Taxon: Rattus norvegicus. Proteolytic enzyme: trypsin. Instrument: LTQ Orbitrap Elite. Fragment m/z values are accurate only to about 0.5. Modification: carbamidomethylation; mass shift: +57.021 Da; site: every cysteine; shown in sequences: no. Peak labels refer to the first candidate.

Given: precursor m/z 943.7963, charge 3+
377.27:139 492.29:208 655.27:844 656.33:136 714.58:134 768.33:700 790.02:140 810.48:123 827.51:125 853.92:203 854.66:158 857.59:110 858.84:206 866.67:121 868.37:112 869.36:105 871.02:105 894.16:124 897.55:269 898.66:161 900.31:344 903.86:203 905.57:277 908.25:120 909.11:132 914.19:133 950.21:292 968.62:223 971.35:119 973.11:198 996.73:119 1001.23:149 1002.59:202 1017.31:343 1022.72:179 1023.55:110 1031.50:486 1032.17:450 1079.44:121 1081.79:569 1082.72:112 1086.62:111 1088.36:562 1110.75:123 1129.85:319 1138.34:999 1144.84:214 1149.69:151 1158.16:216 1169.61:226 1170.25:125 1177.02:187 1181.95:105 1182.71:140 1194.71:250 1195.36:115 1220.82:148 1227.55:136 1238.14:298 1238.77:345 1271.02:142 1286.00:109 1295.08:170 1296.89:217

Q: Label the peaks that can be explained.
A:
- 377.27: y3
- 492.29: y4
- 655.27: y5
- 768.33: y6
- 1002.59: y8
- 1149.69: y9
- 790.02: y12 2+
- 853.92: y13 2+
- 1017.31: y15 2+
- 1081.79: y16 2+
- 1138.34: y17 2+
- 1194.71: y18 2+
- 1238.14: y19 2+
- 1295.08: y20 2+
- 950.21: b16 2+
- 1031.50: b17 2+
- 1088.36: b18 2+
- 1169.61: b19 2+
- 1271.02: b21 2+
- 905.57: b15-H2O 2+
- 1022.72: b17-H2O 2+
- 656.33: y5 isotope

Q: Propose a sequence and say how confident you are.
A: GALLSLIEYYQWDKFAYLYDSDR, probability 99%

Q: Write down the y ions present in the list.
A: y3, y4, y5, y6, y8, y9, y12, y13, y15, y16, y17, y18, y19 and y20.

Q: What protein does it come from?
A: Glutamate receptor 2 (Gria2, P19491), residues 134 to 156.